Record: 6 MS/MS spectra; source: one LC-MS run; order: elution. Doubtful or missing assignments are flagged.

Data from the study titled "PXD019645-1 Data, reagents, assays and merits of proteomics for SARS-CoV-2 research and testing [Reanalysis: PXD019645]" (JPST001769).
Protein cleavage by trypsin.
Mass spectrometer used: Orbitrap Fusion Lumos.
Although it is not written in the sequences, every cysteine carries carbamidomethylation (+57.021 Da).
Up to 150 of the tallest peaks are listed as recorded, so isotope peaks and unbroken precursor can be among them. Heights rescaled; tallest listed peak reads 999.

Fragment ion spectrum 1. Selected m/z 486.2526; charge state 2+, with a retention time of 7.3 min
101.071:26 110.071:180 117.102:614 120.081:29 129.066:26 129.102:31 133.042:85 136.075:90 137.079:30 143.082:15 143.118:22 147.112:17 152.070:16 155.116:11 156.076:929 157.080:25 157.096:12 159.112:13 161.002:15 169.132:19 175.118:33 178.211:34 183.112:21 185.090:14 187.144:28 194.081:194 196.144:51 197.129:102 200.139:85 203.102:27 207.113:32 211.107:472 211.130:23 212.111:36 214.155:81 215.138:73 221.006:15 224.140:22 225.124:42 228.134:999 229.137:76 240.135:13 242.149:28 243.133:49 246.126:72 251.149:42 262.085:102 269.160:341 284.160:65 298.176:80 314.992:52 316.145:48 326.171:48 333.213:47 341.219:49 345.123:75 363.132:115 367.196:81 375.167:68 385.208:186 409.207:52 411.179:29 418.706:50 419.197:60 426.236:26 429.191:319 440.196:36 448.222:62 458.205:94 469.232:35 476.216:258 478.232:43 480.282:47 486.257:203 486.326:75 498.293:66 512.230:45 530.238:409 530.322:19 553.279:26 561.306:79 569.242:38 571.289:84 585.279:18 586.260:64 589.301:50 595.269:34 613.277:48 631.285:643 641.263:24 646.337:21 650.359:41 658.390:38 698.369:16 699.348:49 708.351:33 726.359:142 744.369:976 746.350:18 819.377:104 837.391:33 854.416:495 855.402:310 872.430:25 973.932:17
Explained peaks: -
Proposed sequence: none found
Precursor neutral mass: 970.491 Da

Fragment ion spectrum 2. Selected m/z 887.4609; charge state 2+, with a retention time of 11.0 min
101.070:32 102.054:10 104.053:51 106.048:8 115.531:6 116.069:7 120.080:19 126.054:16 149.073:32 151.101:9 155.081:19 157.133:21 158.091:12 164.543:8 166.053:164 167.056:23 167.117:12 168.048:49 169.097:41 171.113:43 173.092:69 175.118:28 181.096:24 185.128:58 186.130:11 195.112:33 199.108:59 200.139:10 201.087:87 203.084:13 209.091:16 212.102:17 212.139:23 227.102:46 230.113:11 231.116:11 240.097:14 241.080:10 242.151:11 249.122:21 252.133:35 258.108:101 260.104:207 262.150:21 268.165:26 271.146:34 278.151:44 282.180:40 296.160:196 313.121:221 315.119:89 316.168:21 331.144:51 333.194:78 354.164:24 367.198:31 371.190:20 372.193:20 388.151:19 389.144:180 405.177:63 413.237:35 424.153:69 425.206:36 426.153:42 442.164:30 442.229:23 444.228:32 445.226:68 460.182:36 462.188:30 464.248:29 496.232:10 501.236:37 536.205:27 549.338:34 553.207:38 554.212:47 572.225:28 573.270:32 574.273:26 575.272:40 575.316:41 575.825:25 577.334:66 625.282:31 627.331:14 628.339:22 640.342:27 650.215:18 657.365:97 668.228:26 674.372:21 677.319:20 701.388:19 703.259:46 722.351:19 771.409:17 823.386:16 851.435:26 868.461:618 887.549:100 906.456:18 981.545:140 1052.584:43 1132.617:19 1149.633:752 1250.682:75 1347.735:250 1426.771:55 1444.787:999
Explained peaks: 101.07 = Imm-Q, 102.05 = Imm-E, 155.08 = int PG, 157.13 = int AL-CO, 158.09 = y1-NH3, 167.12 = int PP-CO, 169.10 = int PA, 171.11 = int PT-CO, 173.09 = a2, 175.12 = y1, 181.10 = int PT-H2O, 185.13 = int AL, 186.13 = int AL iso1, 195.11 = int PP, 199.11 = int PT, 201.09 = b2, 209.09 = int EP-H2O, 212.10 = int PN, 227.10 = int EP, 242.15 = int QL, 262.15 = y2, 278.15 = int PPT-H2O, 282.18 = int PAL, 296.16 = int PPT, 367.20 = int PTPA, 464.25 = int PPTPA, 575.32 = y11++, 577.33 = int PPTPAL, 625.28 = b6, 640.34 = y6-NH3, 657.37 = y6, 674.37 = y13++, 771.41 = y7, 851.44 = y8-NH3, 868.46 = y8, 906.46 = b9, 981.55 = y9, 1052.58 = y10, 1132.62 = y11-NH3, 1149.63 = y11, 1250.68 = y12, 1347.74 = y13, 1426.77 = y14-H2O, 1444.79 = y14
Proposed sequence: AEEPPTPALPNPGQLSR
Certainty: 99%
Other candidates: none
Modified residues: none
Mass error: +0.9 ppm
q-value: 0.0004
Precursor neutral mass: 1772.907 Da
Order taken from the database: A1-E2, P12-L15

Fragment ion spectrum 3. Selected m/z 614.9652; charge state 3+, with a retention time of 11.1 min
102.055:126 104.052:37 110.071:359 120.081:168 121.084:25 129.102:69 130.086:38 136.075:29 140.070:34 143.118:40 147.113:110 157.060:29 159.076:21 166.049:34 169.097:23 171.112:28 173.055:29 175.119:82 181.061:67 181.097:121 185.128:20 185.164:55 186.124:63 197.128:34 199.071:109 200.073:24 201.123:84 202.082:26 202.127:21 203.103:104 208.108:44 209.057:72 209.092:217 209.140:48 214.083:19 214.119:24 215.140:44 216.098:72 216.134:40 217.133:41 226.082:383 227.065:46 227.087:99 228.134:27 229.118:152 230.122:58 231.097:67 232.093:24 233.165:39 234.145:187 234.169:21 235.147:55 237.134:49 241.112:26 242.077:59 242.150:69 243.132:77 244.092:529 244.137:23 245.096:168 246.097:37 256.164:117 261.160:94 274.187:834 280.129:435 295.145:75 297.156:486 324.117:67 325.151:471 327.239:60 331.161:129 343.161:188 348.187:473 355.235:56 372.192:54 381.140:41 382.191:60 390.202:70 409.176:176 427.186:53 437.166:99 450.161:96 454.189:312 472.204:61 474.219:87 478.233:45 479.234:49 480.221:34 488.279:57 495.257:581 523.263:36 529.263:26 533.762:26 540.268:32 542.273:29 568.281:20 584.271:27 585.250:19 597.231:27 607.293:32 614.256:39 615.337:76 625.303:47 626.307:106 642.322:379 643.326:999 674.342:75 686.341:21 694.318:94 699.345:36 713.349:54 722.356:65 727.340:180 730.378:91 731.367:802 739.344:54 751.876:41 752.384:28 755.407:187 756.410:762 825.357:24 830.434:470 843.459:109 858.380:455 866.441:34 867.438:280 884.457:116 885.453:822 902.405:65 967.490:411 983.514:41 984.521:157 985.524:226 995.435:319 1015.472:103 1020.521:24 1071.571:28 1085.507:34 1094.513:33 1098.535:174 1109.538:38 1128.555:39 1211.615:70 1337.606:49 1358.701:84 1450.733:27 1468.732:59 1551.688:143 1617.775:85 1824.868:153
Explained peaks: 102.06 = Imm-E, 104.05 = Imm-M, 110.07 = Imm-H, 120.08 = Imm-F, 121.08 = Imm-F iso1, 175.12 = y1, 208.11 = b2-H2O, 209.09 = b2-NH3, 214.12 = int VGG, 226.08 = int GGE-H2O, 227.09 = int GGE-H2O iso1, 244.09 = int GGE, 245.10 = int GGE iso1, 246.10 = int GGE iso2, 274.19 = y2, 324.12 = b3-NH3, 343.16 = int VGGE, 372.19 = y3-NH3, 381.14 = b4-NH3, 382.19 = int LMH, 479.23 = int SFLM, 488.28 = y4, 674.34 = y6, 713.35 = y7-H2O, 727.34 = b7-H2O, 731.37 = y7, 751.88 = y14++, 752.38 = y14++ iso1, 830.43 = y8, 858.38 = b8-H2O, 967.49 = y9, 995.44 = b9-H2O, 1094.51 = b10-H2O, 1098.54 = y10, 1211.62 = y11, 1337.61 = b13-H2O, 1358.70 = y12, 1551.69 = b15-H2O, 1617.78 = y15
Proposed sequence: QPDGSFLMHVGGEVDVR
Certainty: 99%
Other candidates: none
Modified residues: none
Mass error: +0.4 ppm
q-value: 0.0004
Precursor neutral mass: 1841.874 Da
Order taken from the database: Q1-P2, G4-S5, G12-E13, V14-D15

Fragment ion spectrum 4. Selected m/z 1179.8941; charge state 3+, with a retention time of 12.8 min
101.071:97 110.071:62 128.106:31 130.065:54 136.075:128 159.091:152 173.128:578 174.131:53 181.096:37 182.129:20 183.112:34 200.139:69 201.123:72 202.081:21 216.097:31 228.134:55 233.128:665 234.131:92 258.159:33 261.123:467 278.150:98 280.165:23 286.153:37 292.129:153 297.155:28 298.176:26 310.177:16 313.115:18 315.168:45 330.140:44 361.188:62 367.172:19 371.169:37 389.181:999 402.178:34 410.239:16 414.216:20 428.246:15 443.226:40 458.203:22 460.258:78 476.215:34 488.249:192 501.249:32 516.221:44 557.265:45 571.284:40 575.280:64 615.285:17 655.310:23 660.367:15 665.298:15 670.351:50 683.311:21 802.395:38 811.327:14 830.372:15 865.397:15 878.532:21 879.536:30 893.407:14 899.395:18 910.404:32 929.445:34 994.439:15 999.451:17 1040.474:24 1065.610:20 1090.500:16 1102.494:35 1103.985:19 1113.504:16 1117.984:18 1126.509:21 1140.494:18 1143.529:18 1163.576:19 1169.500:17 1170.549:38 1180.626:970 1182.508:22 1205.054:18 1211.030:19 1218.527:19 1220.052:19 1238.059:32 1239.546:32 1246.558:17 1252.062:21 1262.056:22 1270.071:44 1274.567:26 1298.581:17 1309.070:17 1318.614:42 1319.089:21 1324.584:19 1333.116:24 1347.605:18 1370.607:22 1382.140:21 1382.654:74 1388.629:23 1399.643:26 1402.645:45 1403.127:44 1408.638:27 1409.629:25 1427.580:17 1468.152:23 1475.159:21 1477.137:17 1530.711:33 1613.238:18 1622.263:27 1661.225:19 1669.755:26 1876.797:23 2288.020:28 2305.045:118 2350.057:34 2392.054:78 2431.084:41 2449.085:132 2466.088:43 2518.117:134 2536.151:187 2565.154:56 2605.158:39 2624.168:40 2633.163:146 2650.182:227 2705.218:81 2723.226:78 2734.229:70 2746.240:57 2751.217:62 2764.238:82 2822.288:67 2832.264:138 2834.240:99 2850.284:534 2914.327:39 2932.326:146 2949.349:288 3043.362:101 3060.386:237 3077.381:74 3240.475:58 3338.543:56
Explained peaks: -
Proposed sequence: none found
Precursor neutral mass: 3536.660 Da

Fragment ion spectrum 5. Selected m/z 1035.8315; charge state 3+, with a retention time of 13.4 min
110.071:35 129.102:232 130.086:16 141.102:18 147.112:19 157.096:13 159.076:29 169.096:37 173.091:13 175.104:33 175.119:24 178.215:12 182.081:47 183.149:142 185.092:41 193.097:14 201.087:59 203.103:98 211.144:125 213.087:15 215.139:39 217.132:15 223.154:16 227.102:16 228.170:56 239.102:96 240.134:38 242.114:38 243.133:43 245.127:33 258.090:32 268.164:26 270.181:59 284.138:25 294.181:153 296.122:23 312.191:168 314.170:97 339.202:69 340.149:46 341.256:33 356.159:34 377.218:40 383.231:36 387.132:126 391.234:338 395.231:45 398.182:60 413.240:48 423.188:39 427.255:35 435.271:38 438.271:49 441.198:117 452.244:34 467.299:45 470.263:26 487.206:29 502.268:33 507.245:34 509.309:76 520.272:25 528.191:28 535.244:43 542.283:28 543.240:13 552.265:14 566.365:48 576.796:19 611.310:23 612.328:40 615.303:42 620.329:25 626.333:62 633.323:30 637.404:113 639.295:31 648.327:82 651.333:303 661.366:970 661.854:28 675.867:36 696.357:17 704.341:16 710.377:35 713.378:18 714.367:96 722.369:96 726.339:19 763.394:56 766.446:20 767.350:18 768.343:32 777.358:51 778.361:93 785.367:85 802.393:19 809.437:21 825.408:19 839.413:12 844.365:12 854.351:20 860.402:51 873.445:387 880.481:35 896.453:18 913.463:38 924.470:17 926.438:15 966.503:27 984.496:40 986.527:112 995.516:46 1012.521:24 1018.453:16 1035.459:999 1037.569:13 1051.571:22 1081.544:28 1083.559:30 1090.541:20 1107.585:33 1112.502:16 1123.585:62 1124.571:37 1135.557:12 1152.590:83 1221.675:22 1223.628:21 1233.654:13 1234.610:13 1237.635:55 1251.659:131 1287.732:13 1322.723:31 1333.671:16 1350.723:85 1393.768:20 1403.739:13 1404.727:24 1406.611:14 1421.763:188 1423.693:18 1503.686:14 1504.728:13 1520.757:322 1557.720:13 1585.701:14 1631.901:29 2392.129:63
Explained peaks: 110.07 = Imm-H, 175.12 = y1, 211.14 = b2-NH3, 228.17 = b2, 341.26 = b3, 398.18 = int PWN, 435.27 = y3, 487.21 = int LEED, 528.19 = int PDGEE, 535.24 = int PWNH, 552.27 = int PDPEI, 648.33 = int PWNHL, 661.37 = y5, 696.36 = b6-H2O, 714.37 = b6, 873.45 = y7, 924.47 = y16-NH3++, 926.44 = b8, 986.53 = y8, 1112.50 = b10, 1123.59 = y9, 1237.64 = y10, 1423.69 = y11, 1503.69 = y26++, 1520.76 = y12, 1557.72 = a15, 1585.70 = b15, 2392.13 = y21
Proposed sequence: VKLEEDPDGEEGSSIPWNHLPDPEIFR
Certainty: 90%
Other candidates: none
Modified residues: none
Mass error: -0.0 ppm
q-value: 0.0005
Precursor neutral mass: 3104.473 Da
Order taken from the database: E4-D6, P7-D8, G9-E10, E11-I15, P21-D22, P23-E24, I25-F26

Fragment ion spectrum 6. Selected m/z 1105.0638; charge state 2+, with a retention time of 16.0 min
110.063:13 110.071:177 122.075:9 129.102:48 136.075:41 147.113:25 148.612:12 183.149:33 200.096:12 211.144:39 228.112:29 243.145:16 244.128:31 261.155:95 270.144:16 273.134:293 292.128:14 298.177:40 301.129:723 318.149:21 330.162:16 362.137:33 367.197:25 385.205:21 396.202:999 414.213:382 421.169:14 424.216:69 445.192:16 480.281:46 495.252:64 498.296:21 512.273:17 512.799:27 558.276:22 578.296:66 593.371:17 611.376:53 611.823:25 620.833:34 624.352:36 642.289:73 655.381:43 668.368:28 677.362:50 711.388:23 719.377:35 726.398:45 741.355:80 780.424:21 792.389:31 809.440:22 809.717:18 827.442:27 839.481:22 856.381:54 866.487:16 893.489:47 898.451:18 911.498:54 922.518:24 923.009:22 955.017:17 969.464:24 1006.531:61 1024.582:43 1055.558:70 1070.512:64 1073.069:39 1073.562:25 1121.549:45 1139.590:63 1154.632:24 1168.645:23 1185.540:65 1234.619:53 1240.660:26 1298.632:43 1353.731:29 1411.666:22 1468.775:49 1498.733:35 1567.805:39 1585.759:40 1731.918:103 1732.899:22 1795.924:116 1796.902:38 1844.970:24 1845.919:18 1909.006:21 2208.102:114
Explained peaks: 110.07 = Imm-H, 129.10 = y1-H2O, 136.08 = Imm-Y, 147.11 = y1, 183.15 = int LP-CO, 211.14 = int LP, 243.15 = y2-H2O, 244.13 = y2-NH3, 261.16 = y2, 273.13 = a2, 298.18 = int PLS, 301.13 = b2, 318.15 = int VM(+15.99)A, 330.16 = int LDT, 362.14 = int DVM(+15.99), 385.21 = int PLSS, 396.20 = b3-H2O, 414.21 = b3, 424.22 = y3, 445.19 = int DTLD, 495.25 = y4, 512.80 = b9++, 578.30 = y5-CH4SO, 611.38 = int PLSSIL, 611.82 = b11-H2O++, 620.83 = b11++, 624.35 = b5, 642.29 = y5, 668.37 = b12-H2O++, 677.36 = b12++, 711.39 = b6, 741.36 = y6, 792.39 = y7-CH4SO, 856.38 = y7, 893.49 = b8-H2O, 898.45 = y16++, 911.50 = b8, 955.02 = y17++, 969.46 = y8, 1024.58 = b9, 1070.51 = y9, 1073.07 = precursor-CH4SO++, 1073.56 = precursor-CH4SO++ iso1, 1121.55 = y10-CH4SO, 1139.59 = b10, 1185.54 = y10, 1240.66 = b11, 1298.63 = y11, 1353.73 = b12, 1468.78 = b13, 1498.73 = y13, 1567.81 = b14, 1585.76 = y14, 1731.92 = y16-CH4SO, 1795.92 = y16, 1909.01 = y17
Proposed sequence: HYLPLSSILDTLDVM(+15.99)AYNK
Certainty: 99%
Other candidates: none
Modified residues: oxidation on M15
Mass error: -0.3 ppm
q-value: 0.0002
Precursor neutral mass: 2208.113 Da
Order taken from the database: H1-Y2, P4-L5, S7-I8